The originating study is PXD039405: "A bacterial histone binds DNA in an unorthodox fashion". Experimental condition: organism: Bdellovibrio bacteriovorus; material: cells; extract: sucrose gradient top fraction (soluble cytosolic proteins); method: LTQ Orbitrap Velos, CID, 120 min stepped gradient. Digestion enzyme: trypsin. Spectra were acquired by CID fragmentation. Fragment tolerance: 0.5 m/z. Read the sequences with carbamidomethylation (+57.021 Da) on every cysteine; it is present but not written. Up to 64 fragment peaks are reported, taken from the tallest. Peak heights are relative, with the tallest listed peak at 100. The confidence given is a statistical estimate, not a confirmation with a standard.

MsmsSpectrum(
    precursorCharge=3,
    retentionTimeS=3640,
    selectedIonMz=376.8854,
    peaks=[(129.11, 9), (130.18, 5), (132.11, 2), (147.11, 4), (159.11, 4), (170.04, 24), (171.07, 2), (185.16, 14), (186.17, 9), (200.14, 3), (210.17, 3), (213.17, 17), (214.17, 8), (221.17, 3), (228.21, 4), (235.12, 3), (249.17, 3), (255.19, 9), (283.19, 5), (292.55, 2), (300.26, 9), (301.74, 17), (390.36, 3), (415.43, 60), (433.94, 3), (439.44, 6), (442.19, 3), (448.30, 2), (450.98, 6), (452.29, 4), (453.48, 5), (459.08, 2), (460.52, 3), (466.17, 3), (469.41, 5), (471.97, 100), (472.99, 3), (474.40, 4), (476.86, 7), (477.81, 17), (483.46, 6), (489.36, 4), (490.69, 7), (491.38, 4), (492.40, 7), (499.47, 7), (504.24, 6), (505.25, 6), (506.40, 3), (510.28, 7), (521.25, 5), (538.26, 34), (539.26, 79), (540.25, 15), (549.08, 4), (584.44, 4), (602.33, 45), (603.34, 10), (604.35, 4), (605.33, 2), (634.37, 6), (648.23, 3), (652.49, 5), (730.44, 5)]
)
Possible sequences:
- WLVKPGDSVK (99%)
Modifications: none | Chemical formula: C53H85N13O14 | Precursor error: +0.4 ppm | Share of listed intensity explained: 39% | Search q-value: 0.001 | Precursor neutral mass: 1127.634 Da
Peaks accounted for: 129.11 = y1-H2O | 147.11 = y1 | 300.26 = b2 | 301.74 = y6^2 | 415.43 = y8^2 | 448.30 = y4 | 471.97 = y9^2 | 602.33 = y6 | 603.34 = y6 M+1 | 730.44 = y7